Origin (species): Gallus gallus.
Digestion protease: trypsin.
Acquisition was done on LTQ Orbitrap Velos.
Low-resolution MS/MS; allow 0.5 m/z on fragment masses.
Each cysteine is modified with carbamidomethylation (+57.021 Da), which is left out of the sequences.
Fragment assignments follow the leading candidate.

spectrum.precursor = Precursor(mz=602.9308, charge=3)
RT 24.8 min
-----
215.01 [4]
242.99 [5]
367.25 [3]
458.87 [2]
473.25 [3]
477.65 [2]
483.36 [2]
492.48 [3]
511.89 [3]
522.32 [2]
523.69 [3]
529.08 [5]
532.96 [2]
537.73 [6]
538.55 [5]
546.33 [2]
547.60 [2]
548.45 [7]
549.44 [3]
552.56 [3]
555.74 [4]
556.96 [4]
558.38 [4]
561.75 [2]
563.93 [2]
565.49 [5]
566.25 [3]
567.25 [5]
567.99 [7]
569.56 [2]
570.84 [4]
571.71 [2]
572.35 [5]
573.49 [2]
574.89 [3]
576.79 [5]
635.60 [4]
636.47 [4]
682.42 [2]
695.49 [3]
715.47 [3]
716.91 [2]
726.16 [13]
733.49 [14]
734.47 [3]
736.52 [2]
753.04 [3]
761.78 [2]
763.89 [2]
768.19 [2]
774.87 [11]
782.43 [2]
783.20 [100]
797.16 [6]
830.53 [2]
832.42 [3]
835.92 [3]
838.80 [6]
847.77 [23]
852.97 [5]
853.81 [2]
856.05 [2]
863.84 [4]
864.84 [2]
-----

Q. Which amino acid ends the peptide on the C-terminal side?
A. That is lysine (K).

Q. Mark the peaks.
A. 242.99 -> b2 | 511.89 -> y8++ | 726.16 -> y11++ | 733.49 -> y6 | 734.47 -> y6 isotope | 783.20 -> y12++ | 847.77 -> y13++

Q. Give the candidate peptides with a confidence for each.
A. IENYQHCEPSELCK 99%